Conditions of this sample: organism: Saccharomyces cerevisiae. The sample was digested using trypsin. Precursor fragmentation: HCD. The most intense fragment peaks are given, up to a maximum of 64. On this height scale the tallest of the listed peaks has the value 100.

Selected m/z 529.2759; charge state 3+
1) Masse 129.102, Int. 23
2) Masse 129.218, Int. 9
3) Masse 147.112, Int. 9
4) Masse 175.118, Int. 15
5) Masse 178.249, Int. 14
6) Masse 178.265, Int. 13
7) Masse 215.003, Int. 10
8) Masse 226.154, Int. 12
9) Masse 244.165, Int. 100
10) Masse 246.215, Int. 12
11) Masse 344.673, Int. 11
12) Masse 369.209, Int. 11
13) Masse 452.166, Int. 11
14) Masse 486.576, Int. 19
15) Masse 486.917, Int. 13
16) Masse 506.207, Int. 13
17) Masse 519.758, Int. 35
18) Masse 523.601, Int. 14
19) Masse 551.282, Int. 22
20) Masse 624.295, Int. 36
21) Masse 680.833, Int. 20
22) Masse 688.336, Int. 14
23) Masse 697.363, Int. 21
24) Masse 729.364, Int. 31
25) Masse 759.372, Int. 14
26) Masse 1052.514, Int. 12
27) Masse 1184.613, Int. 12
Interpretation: KPIGGNIM[Oxidation]AHSSTTR (prob. 99%)
Calculated mass: 1584.8042 Da
Error: +1.0 ppm
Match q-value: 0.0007
Observed mass: 1584.806 Da
Fragment ions:
  175.118 y1
  226.154 b2
  344.673 y6²⁺
  486.576 y14³⁺
  523.601 prec-NH3³⁺
  551.282 y5
  624.295 y12²⁺
  680.833 y13²⁺
  688.336 y6
  697.363 y14-CH4SO²⁺
  729.364 y14²⁺
  759.372 y7